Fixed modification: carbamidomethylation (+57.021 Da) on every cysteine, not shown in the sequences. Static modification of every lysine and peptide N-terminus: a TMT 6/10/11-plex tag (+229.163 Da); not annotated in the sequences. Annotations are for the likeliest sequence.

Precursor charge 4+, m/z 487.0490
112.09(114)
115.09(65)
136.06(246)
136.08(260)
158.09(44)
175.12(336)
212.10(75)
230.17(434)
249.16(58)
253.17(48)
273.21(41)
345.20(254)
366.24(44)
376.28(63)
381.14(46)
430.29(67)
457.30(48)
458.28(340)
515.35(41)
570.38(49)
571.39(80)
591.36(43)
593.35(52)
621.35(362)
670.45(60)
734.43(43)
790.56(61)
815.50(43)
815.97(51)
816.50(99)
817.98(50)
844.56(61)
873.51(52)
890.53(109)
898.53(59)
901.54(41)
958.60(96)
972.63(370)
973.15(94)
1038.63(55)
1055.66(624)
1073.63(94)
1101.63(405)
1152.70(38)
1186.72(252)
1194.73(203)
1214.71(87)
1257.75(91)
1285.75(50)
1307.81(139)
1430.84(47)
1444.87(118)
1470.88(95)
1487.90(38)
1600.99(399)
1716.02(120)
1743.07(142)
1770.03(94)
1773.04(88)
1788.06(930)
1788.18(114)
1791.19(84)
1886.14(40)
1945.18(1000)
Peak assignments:
y1 +R	175.12
y4++ +AQK	366.24
y5 +I	844.56
y6 +N	958.60
y7 +P	1055.66
y10 +YIR	1487.90
y11 +L	1600.99
b1 +D	345.20
b2 +L	458.28
b3 +Y	621.35
b4 +I	734.43
b5 +R	890.53
b7 +PN	1101.63
b8 +I	1214.71
b9 +A	1285.75
y1-NH3	158.09
y2-NH3	515.35
y7-NH3	1038.63
y8-NH3	1194.73
y9-NH3	1307.81
y10-NH3	1470.88
b5-NH3	873.51
a2	430.29
a3	593.35
a7	1073.63
a8	1186.72
a9	1257.75
prec	1945.18
int(PN)	212.10
imm. R-NH3	112.09
imm. Y	136.08
whole tag	230.17
Proposed sequence: DLYIRPNIAQKR
Est. probability: 0.99
Other possibilities: n/a
PTMs: only the fixed ones | Elemental formula: C82[13C]8H151N23[15N]2O22 | Calculated mass: 1944.1675 Da | Precursor mass error: -0.3 ppm | Intensity explained: 64% | Taxon: Homo sapiens | Residues whose order the peaks leave open: Q10-K11

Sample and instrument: The material is from Homo sapiens. The sample: strain: iPSC line with NKX2-1 GFP and SFTPC tdTomato reporters; material: iPSC-derived alveolar epithelial type 2 cells; genotype: doxycycline-inducible KRAS G12D in AAVS1; extract: whole proteome; tmt mix: doxycycline vs vehicle. Proteolysis: trypsin. Run on Q Exactive HF-X. Note that fragments of known charge are reported as if singly charged.